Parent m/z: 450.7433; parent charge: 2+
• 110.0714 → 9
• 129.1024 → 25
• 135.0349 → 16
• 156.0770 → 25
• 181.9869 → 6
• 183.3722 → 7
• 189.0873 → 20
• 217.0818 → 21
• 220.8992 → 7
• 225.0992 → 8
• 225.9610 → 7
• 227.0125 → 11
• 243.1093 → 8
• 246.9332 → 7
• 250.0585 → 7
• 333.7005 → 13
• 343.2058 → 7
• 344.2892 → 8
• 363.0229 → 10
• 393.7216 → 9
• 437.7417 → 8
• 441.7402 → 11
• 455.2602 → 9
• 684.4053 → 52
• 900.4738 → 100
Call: SETKVISH
Estimated confidence: 0.95
Elemental formula: C38H65N11O14
Mass error: +0.9 ppm
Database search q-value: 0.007
Precursor neutral mass: 899.472 Da
Annotation: 900.47 -> parent, 684.41 -> y6, 156.08 -> y1, 217.08 -> b2, 189.09 -> a2, 333.70 -> y6-H2O++, 441.74 -> parent-H2O++, 455.26 -> y4, 110.07 -> imm H, 225.10 -> y2-H2O, 243.11 -> y2

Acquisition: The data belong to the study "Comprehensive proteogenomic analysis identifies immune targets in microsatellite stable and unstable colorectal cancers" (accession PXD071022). The sample is from Homo sapiens. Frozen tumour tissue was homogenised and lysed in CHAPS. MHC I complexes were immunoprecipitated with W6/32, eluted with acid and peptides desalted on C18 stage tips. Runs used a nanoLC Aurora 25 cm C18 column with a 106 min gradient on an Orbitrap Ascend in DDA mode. Experimental condition: material: primary tumor tissue (large intestine); clinical group: colorectal adenocarcinoma; extract: HLA class I peptides (W6/32 immunoprecipitation). The peptides went into the measurement without being digested by a protease. The peptides were measured on Orbitrap Ascend.